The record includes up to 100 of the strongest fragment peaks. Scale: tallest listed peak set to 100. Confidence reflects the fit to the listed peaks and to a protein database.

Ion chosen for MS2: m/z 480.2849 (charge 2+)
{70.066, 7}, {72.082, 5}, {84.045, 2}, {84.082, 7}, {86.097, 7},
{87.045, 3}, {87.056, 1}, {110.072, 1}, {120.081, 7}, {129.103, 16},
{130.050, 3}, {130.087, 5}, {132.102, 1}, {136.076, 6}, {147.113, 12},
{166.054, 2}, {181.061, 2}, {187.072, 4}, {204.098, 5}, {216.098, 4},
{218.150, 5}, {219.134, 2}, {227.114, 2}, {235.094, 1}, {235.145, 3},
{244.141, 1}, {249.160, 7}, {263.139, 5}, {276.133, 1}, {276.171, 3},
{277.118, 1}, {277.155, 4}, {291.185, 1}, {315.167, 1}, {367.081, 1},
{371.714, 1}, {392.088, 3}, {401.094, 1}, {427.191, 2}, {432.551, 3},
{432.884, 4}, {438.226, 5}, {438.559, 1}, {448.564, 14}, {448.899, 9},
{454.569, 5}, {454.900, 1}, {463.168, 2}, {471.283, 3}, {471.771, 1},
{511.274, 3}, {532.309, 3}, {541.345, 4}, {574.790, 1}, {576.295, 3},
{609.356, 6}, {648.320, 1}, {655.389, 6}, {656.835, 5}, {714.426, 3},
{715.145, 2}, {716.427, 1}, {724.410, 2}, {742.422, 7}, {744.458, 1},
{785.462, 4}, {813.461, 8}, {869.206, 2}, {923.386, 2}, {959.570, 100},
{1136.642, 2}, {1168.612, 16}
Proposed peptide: SRIALNSAK
Match probability: 0.99
Other contenders: none close
Modified residues: none
Molecular formula: C40H74N14O13
Calculated mass: 958.5560 Da
Precursor mass error: -0.8 ppm
Share of listed intensity explained: 53%
Backbone bonds with an ion: 6 of 8
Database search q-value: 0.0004
From protein: Nuclear apoptosis-inducing factor 1 (NAIF1, Q69YI7)
Organism: Homo sapiens
Neutral mass: 958.555 Da
Residues the ladder does not order: S1-R2, I3-A4
Marked peaks: imm. K-17 at 84.082, imm. L/I at 86.097, imm. N at 87.056, y1-18 at 129.103, y1-17 at 130.087, y1 at 147.113, y2 at 218.150, b2-17 at 227.114, b2 at 244.141, b7^2 at 371.714, prec-18^2 at 471.283, prec-17^2 at 471.771, y5 at 532.309, b5 at 541.345, b6 at 655.389, a7 at 714.426, y7 at 716.427, b7-18 at 724.410, b7 at 742.422, a8 at 785.462, b8 at 813.461, prec at 959.570

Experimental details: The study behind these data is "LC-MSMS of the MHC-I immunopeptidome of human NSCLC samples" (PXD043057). The biological material was derived from Homo sapiens. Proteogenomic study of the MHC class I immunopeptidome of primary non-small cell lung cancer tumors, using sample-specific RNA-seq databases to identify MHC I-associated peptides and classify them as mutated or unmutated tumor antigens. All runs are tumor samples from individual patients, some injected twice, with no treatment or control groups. Recorded for this sample: material: lung tumor tissue; clinical group: non-small cell lung carcinoma; extract: MHC class I immunoprecipitation (W6/32), eluted peptides. A protease was not used on the sample before the peptides were measured. The measurements were made on orbitrap.